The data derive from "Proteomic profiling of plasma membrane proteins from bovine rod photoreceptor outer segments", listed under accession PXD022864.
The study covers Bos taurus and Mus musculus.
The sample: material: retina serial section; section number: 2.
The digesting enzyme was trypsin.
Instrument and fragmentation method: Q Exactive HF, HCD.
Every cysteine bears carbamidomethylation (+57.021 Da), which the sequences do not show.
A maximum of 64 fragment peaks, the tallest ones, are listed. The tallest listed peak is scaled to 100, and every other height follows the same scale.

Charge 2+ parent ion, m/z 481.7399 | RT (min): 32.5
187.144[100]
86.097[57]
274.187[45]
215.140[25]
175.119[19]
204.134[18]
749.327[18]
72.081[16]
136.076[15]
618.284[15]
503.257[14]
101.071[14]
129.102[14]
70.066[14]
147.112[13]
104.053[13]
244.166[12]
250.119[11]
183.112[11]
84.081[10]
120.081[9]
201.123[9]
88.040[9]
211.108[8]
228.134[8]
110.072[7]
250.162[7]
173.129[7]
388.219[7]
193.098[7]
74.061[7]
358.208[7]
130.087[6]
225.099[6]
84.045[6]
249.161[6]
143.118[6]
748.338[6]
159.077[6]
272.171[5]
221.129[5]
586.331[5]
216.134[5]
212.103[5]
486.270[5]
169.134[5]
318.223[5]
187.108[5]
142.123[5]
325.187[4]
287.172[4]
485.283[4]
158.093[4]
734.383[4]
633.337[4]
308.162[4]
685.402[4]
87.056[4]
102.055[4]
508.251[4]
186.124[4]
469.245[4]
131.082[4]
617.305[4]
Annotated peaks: 72.081 imm(V); 74.061 a1; 86.097 imm(L/I); 87.056 imm(N); 88.040 imm(D); 104.053 imm(M); 158.093 y1-NH3; 175.119 y1; 187.144 a2; 215.140 b2; 274.187 y2; 503.257 y5; 617.305 y6; 748.338 y7
Proposed peptides:
- TIMNGGDVR	98%
Elemental formula: C38H67N13O14S; Calculated mass: 961.4651 Da; Error: +0.1 ppm; Matched intensity: 46%; Backbone bonds with an ion: 5 of 8; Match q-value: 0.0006; Source protein: Rhodopsin kinase GRK1 (Grk1, Q9WVL4); Organism: Mus musculus; Cleavage: one end was not made by the enzyme